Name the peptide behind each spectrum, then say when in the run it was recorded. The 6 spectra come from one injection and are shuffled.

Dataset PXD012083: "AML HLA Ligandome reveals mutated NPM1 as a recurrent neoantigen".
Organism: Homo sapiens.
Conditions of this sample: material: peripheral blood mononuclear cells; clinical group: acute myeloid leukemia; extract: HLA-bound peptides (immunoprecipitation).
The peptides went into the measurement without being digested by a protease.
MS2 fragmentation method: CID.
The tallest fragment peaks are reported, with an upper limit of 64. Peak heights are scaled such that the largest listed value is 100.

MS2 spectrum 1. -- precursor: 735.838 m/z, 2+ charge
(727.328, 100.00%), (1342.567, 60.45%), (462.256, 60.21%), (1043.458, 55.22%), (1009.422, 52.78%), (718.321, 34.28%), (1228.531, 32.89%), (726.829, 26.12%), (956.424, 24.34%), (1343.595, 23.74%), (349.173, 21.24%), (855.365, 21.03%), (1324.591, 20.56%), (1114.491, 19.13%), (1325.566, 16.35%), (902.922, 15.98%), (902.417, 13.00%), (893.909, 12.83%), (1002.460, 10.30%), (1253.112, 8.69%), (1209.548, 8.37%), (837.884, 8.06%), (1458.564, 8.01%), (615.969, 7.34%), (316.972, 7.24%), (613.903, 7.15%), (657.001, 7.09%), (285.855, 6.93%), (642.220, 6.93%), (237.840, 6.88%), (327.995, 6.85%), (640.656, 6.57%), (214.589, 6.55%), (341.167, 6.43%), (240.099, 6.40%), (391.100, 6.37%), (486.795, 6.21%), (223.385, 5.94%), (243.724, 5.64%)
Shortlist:
#1 KNNASTDYDLSDK	0.99
Interpreted peaks:
(727.328, 100.00%) = parent-NH3^2, (1342.567, 60.45%) = y12, (462.256, 60.21%) = y4, (1043.458, 55.22%) = y9, (1009.422, 52.78%) = b9, (718.321, 34.28%) = ?, (1228.531, 32.89%) = y11, (726.829, 26.12%) = parent-H2O^2, (956.424, 24.34%) = y8, (1343.595, 23.74%) = ?, (349.173, 21.24%) = y3, (855.365, 21.03%) = y7, (1324.591, 20.56%) = b12, (1114.491, 19.13%) = y10, (1325.566, 16.35%) = y12-NH3, (902.922, 15.98%) = ?, (902.417, 13.00%) = ?, (893.909, 12.83%) = ?, (1002.460, 10.30%) = ?, (1253.112, 8.69%) = ?, (1209.548, 8.37%) = b11, (837.884, 8.06%) = ?, (1458.564, 8.01%) = ?, (615.969, 7.34%) = ?, (316.972, 7.24%) = ?, (613.903, 7.15%) = ?, (657.001, 7.09%) = ?, (285.855, 6.93%) = ?, (642.220, 6.93%) = ?, (237.840, 6.88%) = ?, (327.995, 6.85%) = ?, (640.656, 6.57%) = ?, (214.589, 6.55%) = ?, (341.167, 6.43%) = ?, (240.099, 6.40%) = ?, (391.100, 6.37%) = ?, (486.795, 6.21%) = ?, (223.385, 5.94%) = ?, (243.724, 5.64%) = ?
RT (min): 40.6

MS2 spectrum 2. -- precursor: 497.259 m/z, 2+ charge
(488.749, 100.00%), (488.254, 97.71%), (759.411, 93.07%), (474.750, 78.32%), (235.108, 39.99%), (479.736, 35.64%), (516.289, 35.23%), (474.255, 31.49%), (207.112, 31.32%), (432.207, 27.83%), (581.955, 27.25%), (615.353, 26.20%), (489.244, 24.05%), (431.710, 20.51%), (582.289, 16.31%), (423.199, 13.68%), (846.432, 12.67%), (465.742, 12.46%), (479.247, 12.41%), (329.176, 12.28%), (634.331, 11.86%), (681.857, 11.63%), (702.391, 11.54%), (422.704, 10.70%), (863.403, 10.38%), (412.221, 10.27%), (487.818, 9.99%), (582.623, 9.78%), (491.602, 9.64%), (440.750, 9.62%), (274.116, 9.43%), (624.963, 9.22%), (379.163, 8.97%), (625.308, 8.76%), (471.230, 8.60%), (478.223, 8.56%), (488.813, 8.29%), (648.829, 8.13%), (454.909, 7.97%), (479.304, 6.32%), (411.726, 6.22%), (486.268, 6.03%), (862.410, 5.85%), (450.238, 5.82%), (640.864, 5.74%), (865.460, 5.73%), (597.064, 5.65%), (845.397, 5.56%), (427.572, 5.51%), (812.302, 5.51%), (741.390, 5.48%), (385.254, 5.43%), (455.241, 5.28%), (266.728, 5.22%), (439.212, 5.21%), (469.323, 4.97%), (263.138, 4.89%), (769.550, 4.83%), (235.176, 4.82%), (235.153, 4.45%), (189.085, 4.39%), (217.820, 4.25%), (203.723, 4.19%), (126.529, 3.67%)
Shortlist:
#1 FSGSVRNNI	0.99
Interpreted peaks:
(488.749, 100.00%) = parent-NH3^2, (488.254, 97.71%) = parent-H2O^2, (759.411, 93.07%) = y7, (474.750, 78.32%) = ?, (235.108, 39.99%) = b2, (479.736, 35.64%) = ?, (516.289, 35.23%) = y4, (474.255, 31.49%) = ?, (207.112, 31.32%) = a2, (432.207, 27.83%) = ?, (581.955, 27.25%) = ?, (615.353, 26.20%) = y5, (489.244, 24.05%) = ?, (431.710, 20.51%) = b8^2, (582.289, 16.31%) = ?, (423.199, 13.68%) = b8-NH3^2, (846.432, 12.67%) = y8, (465.742, 12.46%) = ?, (479.247, 12.41%) = ?, (329.176, 12.28%) = ?, (634.331, 11.86%) = b6, (681.857, 11.63%) = ?, (702.391, 11.54%) = y6, (422.704, 10.70%) = b8-H2O^2, (863.403, 10.38%) = ?, (412.221, 10.27%) = ?, (487.818, 9.99%) = ?, (582.623, 9.78%) = ?, (491.602, 9.64%) = ?, (440.750, 9.62%) = ?, (274.116, 9.43%) = b3-H2O, (624.963, 9.22%) = ?, (379.163, 8.97%) = b4, (625.308, 8.76%) = ?, (471.230, 8.60%) = ?, (478.223, 8.56%) = b5, (488.813, 8.29%) = ?, (648.829, 8.13%) = ?, (454.909, 7.97%) = ?, (479.304, 6.32%) = ?, (411.726, 6.22%) = ?, (486.268, 6.03%) = ?, (862.410, 5.85%) = b8, (450.238, 5.82%) = ?, (640.864, 5.74%) = ?, (865.460, 5.73%) = ?, (597.064, 5.65%) = ?, (845.397, 5.56%) = b8-NH3, (427.572, 5.51%) = ?, (812.302, 5.51%) = ?, (741.390, 5.48%) = y7-H2O, (385.254, 5.43%) = ?, (455.241, 5.28%) = ?, (266.728, 5.22%) = ?, (439.212, 5.21%) = ?, (469.323, 4.97%) = ?, (263.138, 4.89%) = ?, (769.550, 4.83%) = ?, (235.176, 4.82%) = ?, (235.153, 4.45%) = ?, (189.085, 4.39%) = ?, (217.820, 4.25%) = ?, (203.723, 4.19%) = ?, (126.529, 3.67%) = ?
RT (min): 56.5

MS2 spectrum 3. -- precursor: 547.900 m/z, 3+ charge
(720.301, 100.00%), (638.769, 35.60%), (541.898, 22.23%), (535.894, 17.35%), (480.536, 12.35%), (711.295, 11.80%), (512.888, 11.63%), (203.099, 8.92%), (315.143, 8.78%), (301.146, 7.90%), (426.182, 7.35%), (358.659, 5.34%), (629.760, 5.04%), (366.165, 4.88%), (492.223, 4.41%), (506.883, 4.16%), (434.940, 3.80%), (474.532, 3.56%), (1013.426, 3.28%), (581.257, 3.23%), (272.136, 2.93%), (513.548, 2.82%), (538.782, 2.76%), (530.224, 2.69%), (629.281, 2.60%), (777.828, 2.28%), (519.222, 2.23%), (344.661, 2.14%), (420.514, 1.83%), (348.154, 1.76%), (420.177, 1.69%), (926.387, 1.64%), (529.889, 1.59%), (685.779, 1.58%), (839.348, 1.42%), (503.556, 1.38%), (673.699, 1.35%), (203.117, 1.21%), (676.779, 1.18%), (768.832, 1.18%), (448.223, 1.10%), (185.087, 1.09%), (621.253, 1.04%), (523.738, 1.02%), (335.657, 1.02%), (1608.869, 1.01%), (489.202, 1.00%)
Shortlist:
#1 RDYGHSSSRDDYPS	0.99
Interpreted peaks:
(720.301, 100.00%) = b12^2, (638.769, 35.60%) = b11^2, (541.898, 22.23%) = parent-H2O^3, (535.894, 17.35%) = ?, (480.536, 12.35%) = ?, (711.295, 11.80%) = b12-H2O^2, (512.888, 11.63%) = ?, (203.099, 8.92%) = y2, (315.143, 8.78%) = b5^2, (301.146, 7.90%) = ?, (426.182, 7.35%) = ?, (358.659, 5.34%) = b6^2, (629.760, 5.04%) = b11-H2O^2, (366.165, 4.88%) = y3, (492.223, 4.41%) = b4, (506.883, 4.16%) = ?, (434.940, 3.80%) = ?, (474.532, 3.56%) = ?, (1013.426, 3.28%) = y9, (581.257, 3.23%) = b10^2, (272.136, 2.93%) = b2, (513.548, 2.82%) = ?, (538.782, 2.76%) = ?, (530.224, 2.69%) = ?, (629.281, 2.60%) = b5, (777.828, 2.28%) = ?, (519.222, 2.23%) = ?, (344.661, 2.14%) = ?, (420.514, 1.83%) = ?, (348.154, 1.76%) = y3-H2O, (420.177, 1.69%) = y7^2, (926.387, 1.64%) = y8, (529.889, 1.59%) = ?, (685.779, 1.58%) = y12^2, (839.348, 1.42%) = y7, (503.556, 1.38%) = ?, (673.699, 1.35%) = ?, (203.117, 1.21%) = ?, (676.779, 1.18%) = y12-H2O^2, (768.832, 1.18%) = b13^2, (448.223, 1.10%) = ?, (185.087, 1.09%) = ?, (621.253, 1.04%) = ?, (523.738, 1.02%) = b9^2, (335.657, 1.02%) = ?, (1608.869, 1.01%) = ?, (489.202, 1.00%) = ?
RT (min): 31.1

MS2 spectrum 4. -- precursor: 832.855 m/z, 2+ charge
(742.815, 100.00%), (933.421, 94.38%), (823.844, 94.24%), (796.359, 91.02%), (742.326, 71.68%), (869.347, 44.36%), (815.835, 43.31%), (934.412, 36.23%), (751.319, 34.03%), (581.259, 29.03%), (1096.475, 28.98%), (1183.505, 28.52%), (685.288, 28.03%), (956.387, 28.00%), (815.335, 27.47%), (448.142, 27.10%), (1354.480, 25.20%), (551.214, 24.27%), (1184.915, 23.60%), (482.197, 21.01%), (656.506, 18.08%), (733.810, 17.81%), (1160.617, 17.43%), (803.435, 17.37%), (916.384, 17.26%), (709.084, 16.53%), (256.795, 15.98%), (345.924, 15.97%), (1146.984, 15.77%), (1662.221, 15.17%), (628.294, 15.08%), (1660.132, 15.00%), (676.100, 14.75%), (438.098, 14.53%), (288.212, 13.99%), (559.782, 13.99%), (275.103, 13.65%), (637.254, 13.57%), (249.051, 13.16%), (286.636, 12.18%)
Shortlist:
#1 (pyro)-QNQQSYHSQRENY	0.99
Interpreted peaks:
(742.815, 100.00%) = ?, (933.421, 94.38%) = y7, (823.844, 94.24%) = parent-H2O^2, (796.359, 91.02%) = y6, (742.326, 71.68%) = b12^2, (869.347, 44.36%) = b7, (815.835, 43.31%) = ?, (934.412, 36.23%) = ?, (751.319, 34.03%) = ?, (581.259, 29.03%) = y4, (1096.475, 28.98%) = y8, (1183.505, 28.52%) = y9, (685.288, 28.03%) = b11^2, (956.387, 28.00%) = b8, (815.335, 27.47%) = ?, (448.142, 27.10%) = ?, (1354.480, 25.20%) = ?, (551.214, 24.27%) = b5-H2O, (1184.915, 23.60%) = ?, (482.197, 21.01%) = b4, (656.506, 18.08%) = ?, (733.810, 17.81%) = b12-NH3^2, (1160.617, 17.43%) = ?, (803.435, 17.37%) = ?, (916.384, 17.26%) = y7-NH3, (709.084, 16.53%) = ?, (256.795, 15.98%) = ?, (345.924, 15.97%) = ?, (1146.984, 15.77%) = ?, (1662.221, 15.17%) = ?, (628.294, 15.08%) = ?, (1660.132, 15.00%) = ?, (676.100, 14.75%) = ?, (438.098, 14.53%) = ?, (288.212, 13.99%) = ?, (559.782, 13.99%) = ?, (275.103, 13.65%) = ?, (637.254, 13.57%) = ?, (249.051, 13.16%) = ?, (286.636, 12.18%) = ?
RT (min): 44.1

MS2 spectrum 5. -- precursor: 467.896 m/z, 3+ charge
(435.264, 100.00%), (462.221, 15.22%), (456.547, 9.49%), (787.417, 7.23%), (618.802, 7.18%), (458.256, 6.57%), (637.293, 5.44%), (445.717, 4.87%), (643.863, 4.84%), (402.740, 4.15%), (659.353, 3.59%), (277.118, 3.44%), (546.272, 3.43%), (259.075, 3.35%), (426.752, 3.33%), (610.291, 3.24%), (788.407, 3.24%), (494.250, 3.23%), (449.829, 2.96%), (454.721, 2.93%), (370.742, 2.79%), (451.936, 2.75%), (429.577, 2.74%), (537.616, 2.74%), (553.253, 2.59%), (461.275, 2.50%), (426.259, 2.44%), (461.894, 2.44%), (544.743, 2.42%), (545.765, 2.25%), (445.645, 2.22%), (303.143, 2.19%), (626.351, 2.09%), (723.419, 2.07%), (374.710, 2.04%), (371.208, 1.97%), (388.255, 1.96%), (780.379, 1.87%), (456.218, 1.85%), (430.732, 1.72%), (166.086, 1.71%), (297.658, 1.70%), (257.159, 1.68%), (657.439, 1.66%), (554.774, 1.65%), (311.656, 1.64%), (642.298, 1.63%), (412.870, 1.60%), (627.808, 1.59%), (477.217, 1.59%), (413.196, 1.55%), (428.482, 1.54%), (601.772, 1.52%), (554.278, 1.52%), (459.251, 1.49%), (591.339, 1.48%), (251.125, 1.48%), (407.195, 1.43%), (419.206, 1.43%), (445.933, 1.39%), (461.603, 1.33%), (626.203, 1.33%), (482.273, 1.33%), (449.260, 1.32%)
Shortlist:
#1 KNNHQEDKIEF	0.99
Interpreted peaks:
(435.264, 100.00%) = ?, (462.221, 15.22%) = parent-NH3^3, (456.547, 9.49%) = ?, (787.417, 7.23%) = ?, (618.802, 7.18%) = b10^2, (458.256, 6.57%) = ?, (637.293, 5.44%) = y10^2, (445.717, 4.87%) = y7-H2O^2, (643.863, 4.84%) = ?, (402.740, 4.15%) = ?, (659.353, 3.59%) = ?, (277.118, 3.44%) = y2-H2O, (546.272, 3.43%) = ?, (259.075, 3.35%) = ?, (426.752, 3.33%) = ?, (610.291, 3.24%) = b10-NH3^2, (788.407, 3.24%) = ?, (494.250, 3.23%) = b4, (449.829, 2.96%) = ?, (454.721, 2.93%) = y7^2, (370.742, 2.79%) = ?, (451.936, 2.75%) = ?, (429.577, 2.74%) = ?, (537.616, 2.74%) = ?, (553.253, 2.59%) = ?, (461.275, 2.50%) = ?, (426.259, 2.44%) = ?, (461.894, 2.44%) = parent-H2O^3, (544.743, 2.42%) = ?, (545.765, 2.25%) = b9-NH3^2, (445.645, 2.22%) = ?, (303.143, 2.19%) = b5-NH3^2, (626.351, 2.09%) = ?, (723.419, 2.07%) = ?, (374.710, 2.04%) = ?, (371.208, 1.97%) = ?, (388.255, 1.96%) = ?, (780.379, 1.87%) = y6, (456.218, 1.85%) = ?, (430.732, 1.72%) = ?, (166.086, 1.71%) = y1, (297.658, 1.70%) = ?, (257.159, 1.68%) = ?, (657.439, 1.66%) = ?, (554.774, 1.65%) = b9^2 iso1, (311.656, 1.64%) = b5^2, (642.298, 1.63%) = ?, (412.870, 1.60%) = ?, (627.808, 1.59%) = ?, (477.217, 1.59%) = b4-NH3, (413.196, 1.55%) = ?, (428.482, 1.54%) = ?, (601.772, 1.52%) = ?, (554.278, 1.52%) = b9^2, (459.251, 1.49%) = ?, (591.339, 1.48%) = ?, (251.125, 1.48%) = ?, (407.195, 1.43%) = ?, (419.206, 1.43%) = ?, (445.933, 1.39%) = ?, (461.603, 1.33%) = ?, (626.203, 1.33%) = ?, (482.273, 1.33%) = ?, (449.260, 1.32%) = ?
RT (min): 49.4

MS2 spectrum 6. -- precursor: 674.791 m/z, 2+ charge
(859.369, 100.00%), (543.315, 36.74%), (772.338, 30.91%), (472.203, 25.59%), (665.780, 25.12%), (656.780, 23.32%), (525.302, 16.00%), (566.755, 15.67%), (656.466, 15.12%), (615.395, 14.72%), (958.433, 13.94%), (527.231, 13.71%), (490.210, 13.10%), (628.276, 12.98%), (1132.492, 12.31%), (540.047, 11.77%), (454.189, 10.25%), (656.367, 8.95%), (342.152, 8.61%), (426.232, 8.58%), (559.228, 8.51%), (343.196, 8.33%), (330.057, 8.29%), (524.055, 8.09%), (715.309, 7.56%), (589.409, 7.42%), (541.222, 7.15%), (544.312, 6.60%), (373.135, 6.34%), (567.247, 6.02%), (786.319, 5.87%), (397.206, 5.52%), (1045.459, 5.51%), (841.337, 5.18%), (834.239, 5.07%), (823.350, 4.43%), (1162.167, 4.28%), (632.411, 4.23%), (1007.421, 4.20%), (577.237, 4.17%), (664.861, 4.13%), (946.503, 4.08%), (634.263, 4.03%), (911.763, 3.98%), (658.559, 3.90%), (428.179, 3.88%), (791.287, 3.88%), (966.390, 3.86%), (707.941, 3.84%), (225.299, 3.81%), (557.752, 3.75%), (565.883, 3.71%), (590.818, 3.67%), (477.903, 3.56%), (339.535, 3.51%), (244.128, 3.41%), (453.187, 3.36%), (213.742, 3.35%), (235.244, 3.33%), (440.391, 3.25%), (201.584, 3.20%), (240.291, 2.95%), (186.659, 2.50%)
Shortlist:
#1 SESSVSGSTGQWH	0.99
Interpreted peaks:
(859.369, 100.00%) = y8, (543.315, 36.74%) = ?, (772.338, 30.91%) = y7, (472.203, 25.59%) = b5-H2O, (665.780, 25.12%) = parent-H2O^2, (656.780, 23.32%) = ?, (525.302, 16.00%) = ?, (566.755, 15.67%) = y11^2, (656.466, 15.12%) = ?, (615.395, 14.72%) = ?, (958.433, 13.94%) = y9, (527.231, 13.71%) = y4, (490.210, 13.10%) = b5, (628.276, 12.98%) = y5, (1132.492, 12.31%) = y11, (540.047, 11.77%) = ?, (454.189, 10.25%) = ?, (656.367, 8.95%) = ?, (342.152, 8.61%) = y2, (426.232, 8.58%) = ?, (559.228, 8.51%) = b6-H2O, (343.196, 8.33%) = ?, (330.057, 8.29%) = ?, (524.055, 8.09%) = ?, (715.309, 7.56%) = y6, (589.409, 7.42%) = ?, (541.222, 7.15%) = ?, (544.312, 6.60%) = ?, (373.135, 6.34%) = b4-H2O, (567.247, 6.02%) = ?, (786.319, 5.87%) = ?, (397.206, 5.52%) = ?, (1045.459, 5.51%) = y10, (841.337, 5.18%) = ?, (834.239, 5.07%) = ?, (823.350, 4.43%) = ?, (1162.167, 4.28%) = ?, (632.411, 4.23%) = ?, (1007.421, 4.20%) = b11, (577.237, 4.17%) = b6, (664.861, 4.13%) = ?, (946.503, 4.08%) = ?, (634.263, 4.03%) = b7, (911.763, 3.98%) = ?, (658.559, 3.90%) = ?, (428.179, 3.88%) = ?, (791.287, 3.88%) = ?, (966.390, 3.86%) = ?, (707.941, 3.84%) = ?, (225.299, 3.81%) = ?, (557.752, 3.75%) = y11-H2O^2, (565.883, 3.71%) = ?, (590.818, 3.67%) = ?, (477.903, 3.56%) = ?, (339.535, 3.51%) = ?, (244.128, 3.41%) = int. VSG, (453.187, 3.36%) = y3-NH3, (213.742, 3.35%) = ?, (235.244, 3.33%) = ?, (440.391, 3.25%) = ?, (201.584, 3.20%) = ?, (240.291, 2.95%) = ?, (186.659, 2.50%) = ?
RT (min): 48.9